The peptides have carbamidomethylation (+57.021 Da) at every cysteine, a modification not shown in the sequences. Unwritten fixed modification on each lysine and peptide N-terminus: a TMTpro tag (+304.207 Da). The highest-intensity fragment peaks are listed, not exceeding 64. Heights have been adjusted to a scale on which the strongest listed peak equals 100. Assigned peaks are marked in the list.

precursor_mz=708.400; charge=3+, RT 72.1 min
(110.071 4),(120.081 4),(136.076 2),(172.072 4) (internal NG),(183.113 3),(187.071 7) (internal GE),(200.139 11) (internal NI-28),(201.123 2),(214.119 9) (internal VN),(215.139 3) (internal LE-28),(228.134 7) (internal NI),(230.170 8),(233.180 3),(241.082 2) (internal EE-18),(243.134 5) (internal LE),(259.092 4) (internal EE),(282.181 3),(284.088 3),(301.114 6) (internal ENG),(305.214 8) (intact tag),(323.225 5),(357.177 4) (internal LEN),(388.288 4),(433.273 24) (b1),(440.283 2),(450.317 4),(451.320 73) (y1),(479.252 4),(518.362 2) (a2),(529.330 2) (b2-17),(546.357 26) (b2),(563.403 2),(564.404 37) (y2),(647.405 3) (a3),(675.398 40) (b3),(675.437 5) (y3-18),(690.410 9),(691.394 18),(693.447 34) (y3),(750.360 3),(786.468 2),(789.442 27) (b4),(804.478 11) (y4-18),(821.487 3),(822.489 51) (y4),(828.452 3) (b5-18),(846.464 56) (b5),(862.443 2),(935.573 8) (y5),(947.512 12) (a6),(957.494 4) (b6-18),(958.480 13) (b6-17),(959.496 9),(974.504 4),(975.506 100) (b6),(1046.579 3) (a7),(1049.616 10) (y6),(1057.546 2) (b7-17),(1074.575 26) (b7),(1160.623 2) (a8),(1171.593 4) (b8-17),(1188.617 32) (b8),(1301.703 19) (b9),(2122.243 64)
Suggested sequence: QLENGEVNIEELK - very strong, 99%
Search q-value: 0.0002
Source protein: Dual specificity calcium/calmodulin-dependent 3',5'-cyclic nucleotide phosphodiesterase 1B (Pde1b, Q01066)
Location: 44-56
Species: Rattus norvegicus
Stretches of unproven order: none

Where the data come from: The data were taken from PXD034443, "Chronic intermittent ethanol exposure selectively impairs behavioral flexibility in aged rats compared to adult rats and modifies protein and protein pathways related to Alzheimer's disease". The sample is from Rattus norvegicus. Sample details: material: hippocampus; time: young adult (8 weeks old at start); tmt mix: ethanol gavage and water gavage rats; fraction: 16. Proteins were subjected to digestion with trypsin. Instrument = Q Exactive HF.